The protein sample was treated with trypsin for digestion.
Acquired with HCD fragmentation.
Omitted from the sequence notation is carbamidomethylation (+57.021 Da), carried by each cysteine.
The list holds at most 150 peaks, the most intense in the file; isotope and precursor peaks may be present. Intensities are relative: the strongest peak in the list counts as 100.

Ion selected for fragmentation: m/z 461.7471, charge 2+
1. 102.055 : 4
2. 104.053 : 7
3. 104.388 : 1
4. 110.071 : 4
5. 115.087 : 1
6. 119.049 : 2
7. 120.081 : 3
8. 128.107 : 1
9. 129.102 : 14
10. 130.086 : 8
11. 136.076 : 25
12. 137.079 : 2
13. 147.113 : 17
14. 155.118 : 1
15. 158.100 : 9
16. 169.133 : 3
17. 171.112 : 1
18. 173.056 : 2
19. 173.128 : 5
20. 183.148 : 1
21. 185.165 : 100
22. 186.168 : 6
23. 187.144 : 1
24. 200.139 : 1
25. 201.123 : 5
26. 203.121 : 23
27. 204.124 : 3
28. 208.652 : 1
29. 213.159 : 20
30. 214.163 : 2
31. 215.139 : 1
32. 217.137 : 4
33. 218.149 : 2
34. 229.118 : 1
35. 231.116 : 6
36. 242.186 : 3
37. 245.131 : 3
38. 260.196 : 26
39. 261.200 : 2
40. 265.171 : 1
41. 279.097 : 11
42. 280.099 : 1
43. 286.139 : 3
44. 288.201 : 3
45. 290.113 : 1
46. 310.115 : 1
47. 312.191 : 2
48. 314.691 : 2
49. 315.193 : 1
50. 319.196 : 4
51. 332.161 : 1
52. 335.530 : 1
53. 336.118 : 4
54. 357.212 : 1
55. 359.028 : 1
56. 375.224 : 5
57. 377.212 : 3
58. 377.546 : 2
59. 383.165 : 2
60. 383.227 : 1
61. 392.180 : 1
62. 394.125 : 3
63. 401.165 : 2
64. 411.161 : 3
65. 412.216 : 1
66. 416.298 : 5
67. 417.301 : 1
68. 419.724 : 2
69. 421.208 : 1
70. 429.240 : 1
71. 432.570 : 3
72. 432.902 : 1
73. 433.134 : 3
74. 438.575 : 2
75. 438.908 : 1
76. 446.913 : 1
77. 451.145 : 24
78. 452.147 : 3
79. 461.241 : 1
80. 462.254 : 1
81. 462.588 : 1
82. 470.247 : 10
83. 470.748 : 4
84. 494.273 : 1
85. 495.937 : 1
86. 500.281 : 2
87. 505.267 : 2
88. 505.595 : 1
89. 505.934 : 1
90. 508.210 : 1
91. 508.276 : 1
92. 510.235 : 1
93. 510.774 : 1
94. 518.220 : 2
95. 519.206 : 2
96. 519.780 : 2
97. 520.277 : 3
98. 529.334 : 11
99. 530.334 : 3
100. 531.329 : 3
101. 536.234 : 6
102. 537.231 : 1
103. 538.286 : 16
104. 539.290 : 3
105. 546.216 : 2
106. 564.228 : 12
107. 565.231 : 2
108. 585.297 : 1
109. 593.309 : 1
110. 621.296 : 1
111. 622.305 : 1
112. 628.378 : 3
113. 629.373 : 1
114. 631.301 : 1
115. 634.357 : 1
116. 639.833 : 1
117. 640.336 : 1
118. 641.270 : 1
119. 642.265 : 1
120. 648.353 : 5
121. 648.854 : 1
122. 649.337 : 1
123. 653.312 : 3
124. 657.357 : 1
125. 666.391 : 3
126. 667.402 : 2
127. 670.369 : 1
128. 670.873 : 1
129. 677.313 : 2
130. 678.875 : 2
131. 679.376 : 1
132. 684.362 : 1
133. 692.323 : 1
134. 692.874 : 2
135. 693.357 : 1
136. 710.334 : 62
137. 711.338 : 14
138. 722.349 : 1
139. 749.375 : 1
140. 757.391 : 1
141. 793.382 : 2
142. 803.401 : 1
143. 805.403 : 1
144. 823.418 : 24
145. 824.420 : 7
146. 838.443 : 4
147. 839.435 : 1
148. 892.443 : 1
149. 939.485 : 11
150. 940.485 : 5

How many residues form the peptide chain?
Peptide length = 8 residues.

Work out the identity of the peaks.
147.113 is y1+ +K, 260.196 is y2+ +I, 375.224 is y3+ +D, 538.286 is y4+ +Y, 653.312 is y5+ +D, 710.334 is y6+ +G, 823.418 is y7+ +L, 412.216 is y7++, 213.159 is b2+ +VL, 129.102 is y1-H2O+, 130.086 is y1-NH3+, 357.212 is y3-H2O+, 520.277 is y4-H2O+, 692.323 is y6-H2O+, 805.403 is y7-H2O+, 185.165 is a2+, 242.186 is a3+, 171.112 is int. LG, 173.056 is int. GD, 201.123 is int. DI-CO, 229.118 is int. DI, 279.097 is int. DY, 286.139 is int. LGD, 336.118 is int. GDY, 392.180 is int. YDI, 394.125 is int. DYD, 451.145 is int. GDYD, 136.076 is Imm-Y, 137.079 is Imm-Y iso1, 186.168 is a2+ iso1, 214.163 is b2+ iso1, 261.200 is y2+ iso1, 280.099 is int. DY iso1, 452.147 is int. GDYD iso1, 539.290 is y4+ iso1, 711.338 is y6+ iso1, 824.420 is y7+ iso1

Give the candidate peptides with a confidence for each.
1) VLGDYDIK - 99%
Probably co-isolated: VIMVTGDHPITAK (3+), giving 218.149 is y2+, 319.196 is y3+, 529.334 is y5+, 666.391 is y6+, 838.443 is y8+, 939.485 is y9+